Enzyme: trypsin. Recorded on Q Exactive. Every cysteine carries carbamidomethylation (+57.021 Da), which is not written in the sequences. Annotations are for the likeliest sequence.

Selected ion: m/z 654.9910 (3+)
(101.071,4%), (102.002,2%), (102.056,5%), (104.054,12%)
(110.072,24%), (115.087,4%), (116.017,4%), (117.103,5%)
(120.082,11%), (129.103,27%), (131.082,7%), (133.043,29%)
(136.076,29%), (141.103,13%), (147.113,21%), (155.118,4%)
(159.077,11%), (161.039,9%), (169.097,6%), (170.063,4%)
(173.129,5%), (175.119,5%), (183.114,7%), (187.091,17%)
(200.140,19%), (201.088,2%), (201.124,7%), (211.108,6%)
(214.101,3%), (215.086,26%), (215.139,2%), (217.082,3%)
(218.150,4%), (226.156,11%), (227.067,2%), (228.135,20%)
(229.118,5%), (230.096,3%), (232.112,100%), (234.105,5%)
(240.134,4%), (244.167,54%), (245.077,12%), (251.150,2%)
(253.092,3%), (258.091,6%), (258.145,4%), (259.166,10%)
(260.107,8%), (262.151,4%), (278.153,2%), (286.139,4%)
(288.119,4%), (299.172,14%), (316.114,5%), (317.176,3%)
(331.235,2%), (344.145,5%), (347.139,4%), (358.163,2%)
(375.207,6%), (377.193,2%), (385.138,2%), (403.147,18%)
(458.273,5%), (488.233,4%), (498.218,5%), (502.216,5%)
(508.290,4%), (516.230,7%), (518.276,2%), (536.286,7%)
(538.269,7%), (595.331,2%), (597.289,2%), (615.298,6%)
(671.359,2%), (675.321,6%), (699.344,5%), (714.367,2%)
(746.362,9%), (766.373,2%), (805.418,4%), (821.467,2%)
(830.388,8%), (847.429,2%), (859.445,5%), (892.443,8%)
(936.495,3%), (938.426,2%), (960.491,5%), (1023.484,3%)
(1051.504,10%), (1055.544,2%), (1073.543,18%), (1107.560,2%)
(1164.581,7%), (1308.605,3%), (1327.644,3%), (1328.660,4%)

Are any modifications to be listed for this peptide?
No modification to report.

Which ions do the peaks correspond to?
175.119 -> y1 +R | 262.151 -> y2 +S | 538.269 -> y4 +FE | 675.321 -> y5 +H | 746.362 -> y6 +A | 859.445 -> y7 +L | 960.491 -> y8 +T | 1107.560 -> y9 +F | 228.135 -> b2 +NL | 299.172 -> b3 +A | 211.108 -> b2-NH3 | 200.140 -> a2 | 102.056 -> Imm-E | 110.072 -> Imm-H | 120.082 -> Imm-F | 133.043 -> Imm-C(cam)

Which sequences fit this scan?
NLAVPCNSFTLAHFESR
Probability correct: 99%

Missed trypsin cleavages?
No site was missed.

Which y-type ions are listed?
y1, y2, y4, y5, y6, y7, y8 and y9.

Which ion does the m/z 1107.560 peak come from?
The annotation at m/z 1107.560 is y9, which stands for the last 9 residues (FTLAHFESR), charge 1+.

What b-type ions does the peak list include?
b2 and b3.